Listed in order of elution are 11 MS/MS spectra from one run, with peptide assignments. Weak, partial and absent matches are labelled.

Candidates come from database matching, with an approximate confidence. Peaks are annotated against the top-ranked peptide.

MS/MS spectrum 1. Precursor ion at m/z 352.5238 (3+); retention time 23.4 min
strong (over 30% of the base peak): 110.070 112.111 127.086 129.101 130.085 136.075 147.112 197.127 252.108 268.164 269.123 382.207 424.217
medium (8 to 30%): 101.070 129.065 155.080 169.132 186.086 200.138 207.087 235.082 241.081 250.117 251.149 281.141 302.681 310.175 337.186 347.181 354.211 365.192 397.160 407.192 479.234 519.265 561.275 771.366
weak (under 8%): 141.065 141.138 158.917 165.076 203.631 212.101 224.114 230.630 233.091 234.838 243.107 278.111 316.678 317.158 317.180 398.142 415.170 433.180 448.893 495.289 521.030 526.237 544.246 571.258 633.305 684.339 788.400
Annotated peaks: 147.11 (y1 +K), 310.18 (y2 +Y), 424.22 (y3 +N), 561.28 (y4 +H), 281.14 (y4^2), 788.40 (y6 +NI), 197.13 (b2 +[Delta:H(2)C(2)]-IG), 268.16 (b3 +A), 382.21 (b4 +N), 495.29 (b5 +I), 316.68 (b6^2 +H), 129.10 (y1-18), 130.09 (y1-17), 407.19 (y3-17), 544.25 (y4-17), 112.11 (a1), 169.13 (a2), 354.21 (a4), 101.07 (int GA-28), 129.07 (int GA), 186.09 (int AN), 224.11 (int HN-28), 243.11 (int GAN), 250.12 (int NY-28), 251.15 (int IH), 252.11 (int HN), 278.11 (int NY), 365.19 (int NIH), 415.17 (int HNY), 479.23 (int NIHN), 110.07 (imm H), 136.08 (imm Y)
Possible identities: {"[Delta:H(2)C(2)]-IGANIHNYK": "90%"}
Precursor error: -6.1 ppm | From protein: L-glutamate gamma-semialdehyde dehydrogenase (Fjoh_1753, A5FJ30) | Location: 277-285

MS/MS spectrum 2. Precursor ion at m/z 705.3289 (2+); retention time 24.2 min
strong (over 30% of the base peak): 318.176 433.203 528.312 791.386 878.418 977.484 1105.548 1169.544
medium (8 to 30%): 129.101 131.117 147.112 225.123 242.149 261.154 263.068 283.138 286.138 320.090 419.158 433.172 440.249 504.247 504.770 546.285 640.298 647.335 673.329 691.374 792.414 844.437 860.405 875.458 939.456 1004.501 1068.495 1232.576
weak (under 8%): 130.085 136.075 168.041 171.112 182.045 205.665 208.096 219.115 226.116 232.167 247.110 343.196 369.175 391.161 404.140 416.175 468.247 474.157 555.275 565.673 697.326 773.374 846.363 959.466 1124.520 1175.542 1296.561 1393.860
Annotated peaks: 147.11 (y1 +K), 261.15 (y2 +N), 318.18 (y3 +G), 433.20 (y4 +N[Deamidated]), 546.29 (y5 +I), 647.34 (y6 +T), 791.39 (y8 +SG), 878.42 (y9 +S), 977.48 (y10 +V), 1124.52 (y11 +M[Oxidation]), 1296.56 (y13 +GD), 171.11 (b2 +IG), 286.14 (b3 +D), 433.17 (b4 +M[Oxidation]), 129.10 (y1-18), 130.09 (y1-17), 416.18 (y4-17), 773.37 (y8-18), 860.41 (y9-18), 959.47 (y10-18), 1175.54 (y12-64), 1232.58 (y13-64), 369.18 (b4-64), 555.28 (b6-64), 846.36 (b9-18), 673.33 (precursor-64^2), 219.12 (int M[Oxidation]V-28), 247.11 (int M[Oxidation]V), 263.07 (int DM[Oxidation]), 320.09 (int GDM[Oxidation]), 419.16 (int GDM[Oxidation]V)
Possible identities: {"IGDM[Oxidation]VSSGTIN[Deamidated]GNK": "99%"}
Precursor error: -5.1 ppm | From protein: Heavy metal translocating P-type ATPase (Fjoh_3074, A5FFC0) | Location: 395-408

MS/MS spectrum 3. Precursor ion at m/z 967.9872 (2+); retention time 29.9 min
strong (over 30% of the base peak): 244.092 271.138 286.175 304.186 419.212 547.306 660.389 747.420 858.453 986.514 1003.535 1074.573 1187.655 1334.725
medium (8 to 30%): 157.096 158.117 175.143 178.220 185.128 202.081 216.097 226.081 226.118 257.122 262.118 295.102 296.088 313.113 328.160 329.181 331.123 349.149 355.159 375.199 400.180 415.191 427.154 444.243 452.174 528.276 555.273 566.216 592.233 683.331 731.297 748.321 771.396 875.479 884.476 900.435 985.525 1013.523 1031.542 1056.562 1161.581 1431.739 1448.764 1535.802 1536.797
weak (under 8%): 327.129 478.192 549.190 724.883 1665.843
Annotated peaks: nothing assigned
Possible identities: no peptide assigned

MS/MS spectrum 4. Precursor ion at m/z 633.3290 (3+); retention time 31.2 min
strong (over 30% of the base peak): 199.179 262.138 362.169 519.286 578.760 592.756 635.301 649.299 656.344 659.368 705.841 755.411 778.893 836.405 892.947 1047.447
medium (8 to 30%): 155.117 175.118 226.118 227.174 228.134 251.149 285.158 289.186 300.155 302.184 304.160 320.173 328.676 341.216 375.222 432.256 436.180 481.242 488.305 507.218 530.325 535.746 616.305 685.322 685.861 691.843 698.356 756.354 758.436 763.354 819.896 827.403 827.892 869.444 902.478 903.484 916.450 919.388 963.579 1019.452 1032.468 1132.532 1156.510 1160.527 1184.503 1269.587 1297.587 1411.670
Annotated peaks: 262.14 (y2 +DK), 375.22 (y3 +L), 488.31 (y4 +L), 916.45 (y7 +M[Dioxidation]QH), 685.86 (y11^2), 778.89 (y13^2 +AD), 836.41 (y14^2 +D), 892.95 (y15^2 +L), 227.17 (b2 +IL), 869.44 (b8), 705.84 (b12^2), 827.40 (y14-18^2), 827.89 (y14-17^2), 199.18 (a2), 300.16 (int LDA)
Possible identities: {"ILDADRNALM[Dioxidation]QHLLDK": "90%"}
Precursor error: -4.0 ppm | From protein: DegT/DnrJ/EryC1/StrS aminotransferase (Fjoh_1727, A5FJ51) | Location: 297-312

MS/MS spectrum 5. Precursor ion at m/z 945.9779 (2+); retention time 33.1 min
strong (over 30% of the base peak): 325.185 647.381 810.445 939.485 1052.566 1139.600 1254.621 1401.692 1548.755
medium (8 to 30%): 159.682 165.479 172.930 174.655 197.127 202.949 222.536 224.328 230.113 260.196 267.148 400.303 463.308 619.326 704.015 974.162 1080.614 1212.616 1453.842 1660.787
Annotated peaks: 647.38 (y5), 810.45 (y6 +Y), 939.49 (y7 +E), 1052.57 (y8 +I), 1139.60 (y9 +S), 1254.62 (y10 +D), 1401.69 (y11 +F), 1548.76 (y12 +F), 197.13 (b2-18), 325.19 (b3-18), 619.33 (b5-18), 230.11 (int TQ)
Possible identities: {"ITQFFDSIEYSTQK[Dimethyl]R": "70%", "ITQFFDSIEYSTQKR[Dimethyl]": "15%", "another sequence or form": "15%"}
The fragments leave the site open.
From protein: Uridine phosphorylase (Fjoh_2837, A5FG12) | Location: 41-55

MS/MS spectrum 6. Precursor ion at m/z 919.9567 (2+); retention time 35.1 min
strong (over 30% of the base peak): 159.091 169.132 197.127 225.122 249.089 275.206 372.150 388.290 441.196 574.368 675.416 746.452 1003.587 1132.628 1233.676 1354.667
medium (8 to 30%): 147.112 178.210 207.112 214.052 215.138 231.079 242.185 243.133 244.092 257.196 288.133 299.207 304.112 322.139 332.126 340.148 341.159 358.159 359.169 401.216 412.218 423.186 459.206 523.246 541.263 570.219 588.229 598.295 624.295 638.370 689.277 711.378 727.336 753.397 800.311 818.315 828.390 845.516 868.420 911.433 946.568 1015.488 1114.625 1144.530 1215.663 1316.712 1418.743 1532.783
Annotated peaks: 147.11 (y1 +K), 275.21 (y2 +K), 388.29 (y3 +L), 574.37 (y4 +W), 675.42 (y5 +T), 746.45 (y6 +A), 845.52 (y7 +V), 946.57 (y8 +T), 1003.59 (y9 +G), 1132.63 (y10 +E), 1233.68 (y11 +T), 243.13 (b2 +[Acetyl]-LS), 358.16 (b3 +D), 459.21 (b4 +T), 257.20 (y2-18), 1114.63 (y10-18), 1215.66 (y11-18), 1316.71 (y12-64), 1532.78 (y14-64), 225.12 (b2-18), 340.15 (b3-18), 441.20 (b4-18), 588.23 (b5-18), 689.28 (b6-18), 818.32 (b7-18), 215.14 (a2), 231.08 (int TM[Oxidation]-18), 242.19 (int LK), 249.09 (int TM[Oxidation]), 288.13 (int TW), 304.11 (int SDT), 341.16 (int ATW-18), 359.17 (int ATW), 401.22 (int TWL), 159.09 (imm W)
Possible identities: {"[Acetyl]-LSDTM[Oxidation]TEGTVATWLKK": "90%"}
Precursor error: -7.8 ppm | From protein: Dihydrolipoamide acetyltransferase component of pyruvate dehydrogenase complex (Fjoh_1552, A5FJN7)

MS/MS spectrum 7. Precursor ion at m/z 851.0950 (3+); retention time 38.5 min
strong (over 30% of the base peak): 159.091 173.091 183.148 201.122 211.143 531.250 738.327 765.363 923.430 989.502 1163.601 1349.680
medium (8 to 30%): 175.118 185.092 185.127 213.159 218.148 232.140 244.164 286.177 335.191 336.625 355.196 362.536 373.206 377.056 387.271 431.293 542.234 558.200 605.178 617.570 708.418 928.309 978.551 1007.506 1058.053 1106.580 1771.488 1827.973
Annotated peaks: 335.19 (y3 +TSK), 1007.51 (y8), 1106.58 (y9 +V), 1163.60 (y10 +G), 1349.68 (y11 +W), 173.09 (b2 +TA), 286.18 (b3 +L), 373.21 (b4 +S), 989.50 (y8-18), 355.20 (b4-18), 159.09 (imm W)
Possible identities: {"TALSPIISGTM[Oxidation]NWGVW[Oxidation]DKNLTSK": "35%", "another sequence or form": "65%"}

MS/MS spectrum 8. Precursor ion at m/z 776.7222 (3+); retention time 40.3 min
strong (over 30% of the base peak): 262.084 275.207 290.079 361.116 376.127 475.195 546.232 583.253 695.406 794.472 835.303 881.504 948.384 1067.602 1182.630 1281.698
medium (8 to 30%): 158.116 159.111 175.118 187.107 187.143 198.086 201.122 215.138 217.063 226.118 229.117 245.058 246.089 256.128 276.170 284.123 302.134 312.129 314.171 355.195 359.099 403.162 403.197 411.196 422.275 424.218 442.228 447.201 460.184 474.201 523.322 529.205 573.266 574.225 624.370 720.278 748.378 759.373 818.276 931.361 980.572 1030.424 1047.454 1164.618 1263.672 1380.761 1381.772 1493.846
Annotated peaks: nothing assigned
Possible identities: none found

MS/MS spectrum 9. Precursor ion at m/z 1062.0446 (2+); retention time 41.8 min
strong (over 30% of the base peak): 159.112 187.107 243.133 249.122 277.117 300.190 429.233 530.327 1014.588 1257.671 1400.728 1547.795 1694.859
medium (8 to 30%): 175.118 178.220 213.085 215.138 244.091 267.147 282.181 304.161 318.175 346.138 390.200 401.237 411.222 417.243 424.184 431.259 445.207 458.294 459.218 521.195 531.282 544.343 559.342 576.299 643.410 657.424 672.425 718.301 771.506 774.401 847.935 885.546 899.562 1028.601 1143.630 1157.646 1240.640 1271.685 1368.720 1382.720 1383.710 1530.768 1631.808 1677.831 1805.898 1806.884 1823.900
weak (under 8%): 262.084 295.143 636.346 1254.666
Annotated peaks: 175.12 (y1 +R), 304.16 (y2 +E), 417.24 (y3 +I), 530.33 (y4 +I), 643.41 (y5 +I), 771.51 (y6 +K), 885.55 (y7 +N), 1014.59 (y8 +E), 1157.65 (y9 +E[Methyl]), 1271.69 (y10 +N), 636.35 (y10^2), 1400.73 (y11 +E), 1547.80 (y12 +F), 774.40 (y12^2), 1694.86 (y13 +F), 847.94 (y13^2), 1823.90 (y14 +E), 187.11 (b2 +SV), 300.19 (b3 +I), 429.23 (b4 +E), 576.30 (b5 +F), 1254.67 (y10-17), 1382.72 (y11-18), 1383.71 (y11-17), 1530.77 (y12-17), 1677.83 (y13-17), 1805.90 (y14-18), 1806.88 (y14-17), 282.18 (b3-18), 411.22 (b4-18), 159.11 (a2), 401.24 (a4), 215.14 (int IE-28), 243.13 (int IE), 244.09 (int EN), 249.12 (int EF-28), 267.15 (int FF-28), 277.12 (int EF), 295.14 (int FF), 390.20 (int IEF), 424.18 (int EFF)
Possible identities: {"SVIEFFENE[Methyl]ENKIIIER": "40%", "SVIEFFENEE[Methyl]NKIIIER": "40%", "SVIEFFE[Methyl]NEENKIIIER": "10%"}
The fragments leave the site open.
From protein: DNA ligase (ligA, A5FE87) | Location: 554-570

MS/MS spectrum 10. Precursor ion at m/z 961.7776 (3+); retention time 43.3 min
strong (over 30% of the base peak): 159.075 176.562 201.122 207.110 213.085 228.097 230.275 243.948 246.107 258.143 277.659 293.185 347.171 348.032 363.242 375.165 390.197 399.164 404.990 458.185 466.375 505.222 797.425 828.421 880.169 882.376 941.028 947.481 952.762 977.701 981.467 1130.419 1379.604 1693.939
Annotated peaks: 390.20 (y3 +NEK), 505.22 (y4 +N[Deamidated]), 882.38 (y7 +TEF), 1379.60 (y11), 159.08 (b2 +TG), 246.11 (b3 +S), 258.14 (y2-18), 228.10 (b3-18), 375.17 (b4-18), 399.16 (int PDW)
Possible identities: {"TGSFISSTFYGDKLPDWVTEFN[Deamidated]NEK": "85%", "TGSFISSTFYGDKLPDWVTEFNN[Deamidated]EK": "5%"}
The fragments leave the site open.
Precursor error: -6.1 ppm | From protein: Type I phosphodiesterase/nucleotide pyrophosphatase (Fjoh_0023, A5FP14) | Location: 176-200

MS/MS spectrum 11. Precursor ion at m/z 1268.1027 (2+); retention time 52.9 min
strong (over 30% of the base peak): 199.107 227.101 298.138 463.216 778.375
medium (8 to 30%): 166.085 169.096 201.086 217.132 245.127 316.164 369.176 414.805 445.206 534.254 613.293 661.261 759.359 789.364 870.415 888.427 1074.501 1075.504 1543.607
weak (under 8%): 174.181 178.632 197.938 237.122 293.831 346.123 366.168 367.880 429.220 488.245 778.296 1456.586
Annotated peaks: 166.09 (y1 +F), 237.12 (y2 +A), 366.17 (y3 +E), 463.22 (y4 +P), 534.25 (y5 +A), 778.38 (y7 +PF), 661.26 (b6), 789.36 (b7 +K), 888.43 (b8 +V), 1074.50 (b9 +W), 445.21 (y4-18), 298.14 (b3-18), 870.42 (b8-18), 169.10 (int AP), 199.11 (int PE-28), 201.09 (int EA), 217.13 (int PF-28), 227.10 (int PE), 245.13 (int PF), 316.16 (int PFA), 346.12 (int TED), 369.18 (int APEA), 613.29 (int PFAPEA), 1075.50 (b9 isotope)
Possible identities: {"DSITEDKVWWGNVNIPFAPEAF": "90%"}
Precursor error: -8.3 ppm | From protein: Phosphoenolpyruvate carboxykinase (ATP) (pckA, A5FK68) | Location: 70-91

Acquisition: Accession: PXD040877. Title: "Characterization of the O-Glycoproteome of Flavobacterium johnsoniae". The sample is from Flavobacterium johnsoniae UW101. Recorded for this sample: strain: UW101; material: soluble fraction; extract: SDS-PAGE gel bands, trypsin digest. Enzyme: trypsin. Data acquired on Orbitrap Fusion Lumos.